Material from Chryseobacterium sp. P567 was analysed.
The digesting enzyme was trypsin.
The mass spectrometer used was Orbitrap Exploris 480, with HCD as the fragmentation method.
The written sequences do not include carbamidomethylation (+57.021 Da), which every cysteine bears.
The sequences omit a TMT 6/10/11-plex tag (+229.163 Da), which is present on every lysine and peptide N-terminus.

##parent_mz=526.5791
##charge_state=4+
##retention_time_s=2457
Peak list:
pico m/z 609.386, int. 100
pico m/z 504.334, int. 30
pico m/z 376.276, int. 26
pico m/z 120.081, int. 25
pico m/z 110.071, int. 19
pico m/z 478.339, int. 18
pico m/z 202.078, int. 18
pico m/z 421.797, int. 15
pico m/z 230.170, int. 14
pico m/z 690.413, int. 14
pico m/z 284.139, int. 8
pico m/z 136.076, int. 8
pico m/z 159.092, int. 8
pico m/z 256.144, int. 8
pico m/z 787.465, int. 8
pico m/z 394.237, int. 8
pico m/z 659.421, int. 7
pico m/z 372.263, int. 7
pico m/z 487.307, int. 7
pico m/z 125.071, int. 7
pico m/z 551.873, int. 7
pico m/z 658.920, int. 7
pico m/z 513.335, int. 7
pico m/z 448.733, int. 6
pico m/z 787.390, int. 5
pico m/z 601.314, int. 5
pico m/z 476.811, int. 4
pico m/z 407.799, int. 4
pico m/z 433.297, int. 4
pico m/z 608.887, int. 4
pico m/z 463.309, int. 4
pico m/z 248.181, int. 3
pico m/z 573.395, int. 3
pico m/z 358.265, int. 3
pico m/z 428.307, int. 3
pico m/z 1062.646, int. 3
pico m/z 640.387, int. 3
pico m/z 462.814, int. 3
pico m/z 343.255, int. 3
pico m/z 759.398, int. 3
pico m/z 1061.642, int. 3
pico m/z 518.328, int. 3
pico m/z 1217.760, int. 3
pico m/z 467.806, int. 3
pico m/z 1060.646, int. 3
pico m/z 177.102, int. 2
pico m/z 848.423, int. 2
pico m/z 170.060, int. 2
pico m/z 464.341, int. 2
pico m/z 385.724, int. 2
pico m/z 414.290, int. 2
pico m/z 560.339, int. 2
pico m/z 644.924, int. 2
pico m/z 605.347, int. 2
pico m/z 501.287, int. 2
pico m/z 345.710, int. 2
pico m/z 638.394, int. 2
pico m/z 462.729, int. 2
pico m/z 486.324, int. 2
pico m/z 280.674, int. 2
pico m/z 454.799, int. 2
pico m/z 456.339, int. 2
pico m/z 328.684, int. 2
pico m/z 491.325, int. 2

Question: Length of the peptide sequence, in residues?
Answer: Residue count: 12.

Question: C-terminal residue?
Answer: Lysine, K.

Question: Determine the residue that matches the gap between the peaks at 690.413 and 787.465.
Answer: The two peaks differ by 97.052; this matches proline (P), residue mass 97.053.

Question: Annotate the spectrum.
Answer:
m/z 120.08: immonium F
m/z 159.09: immonium W
m/z 230.17: intact tag
m/z 256.14: PW-CO internal
m/z 284.14: PW internal
m/z 345.71: y3^2
m/z 358.27: y1-H2O
m/z 372.26: b3^2
m/z 376.28: y1
m/z 385.72: y4-NH3^2
m/z 394.24: y4^2
m/z 421.80: b4^2
m/z 478.34: b5^2
m/z 486.32: y2-H2O
m/z 487.31: y2-NH3
m/z 501.29: y6^2
m/z 504.33: y2
m/z 551.87: b6^2
m/z 609.39: b7^2
m/z 658.92: b8^2
m/z 659.42: b8^2 M+1
m/z 690.41: y3
m/z 787.47: y4
m/z 1217.76: b7

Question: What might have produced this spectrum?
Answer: KGVVLFDVPWQK - 0.99

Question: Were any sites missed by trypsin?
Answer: 1, located after K1.

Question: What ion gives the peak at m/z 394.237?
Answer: Peak at m/z 394.237, assigned y4^2: the last 4 residues (PWQK), charge 2+.